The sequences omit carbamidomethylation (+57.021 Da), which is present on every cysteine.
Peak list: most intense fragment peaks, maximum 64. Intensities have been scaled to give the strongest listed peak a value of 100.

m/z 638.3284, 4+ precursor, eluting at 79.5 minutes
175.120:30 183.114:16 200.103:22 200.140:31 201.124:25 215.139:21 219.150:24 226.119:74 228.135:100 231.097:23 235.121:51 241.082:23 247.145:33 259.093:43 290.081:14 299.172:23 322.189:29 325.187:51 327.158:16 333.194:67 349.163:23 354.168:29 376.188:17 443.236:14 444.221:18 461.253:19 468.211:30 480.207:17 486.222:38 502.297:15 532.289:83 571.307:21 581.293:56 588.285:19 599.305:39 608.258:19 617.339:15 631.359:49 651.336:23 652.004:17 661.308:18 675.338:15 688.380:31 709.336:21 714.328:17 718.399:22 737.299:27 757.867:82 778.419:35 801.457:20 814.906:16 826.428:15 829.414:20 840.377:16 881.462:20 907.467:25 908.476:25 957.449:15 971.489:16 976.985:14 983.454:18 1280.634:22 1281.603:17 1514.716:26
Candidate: EEINLPQVIPHNMQEFVAQWK
Estimated probability: 99%
Modifications: none
Calculated mass: 2549.2737 Da
Intensity explained: 69%
Neutral mass: 2549.284 Da
Labelled peaks:
200.103 internal AQ
200.140 internal IN-CO
219.150 internal FV-CO
226.119 internal PQ
228.135 internal IN
231.097 a2
235.121 internal PH
241.082 b2-H2O
247.145 internal FV
259.093 b2
299.172 internal VAQ
325.187 internal NLP
333.194 y2
349.163 internal PHN
354.168 b3-H2O
376.188 internal EFV
444.221 y3-NH3
461.253 y3
468.211 b4-H2O
480.207 internal PHNM
486.222 b4
532.289 y4
571.307 a5
581.293 b5-H2O
599.305 b5
631.359 y5
651.336 y16^3+
709.336 y11^2+
757.867 y12^2+
778.419 y6
907.467 y7
908.476 y7 13C
1280.634 y10
1514.716 y12

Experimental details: Enzymatic digestion was performed using trypsin. The data were collected using HCD fragmentation.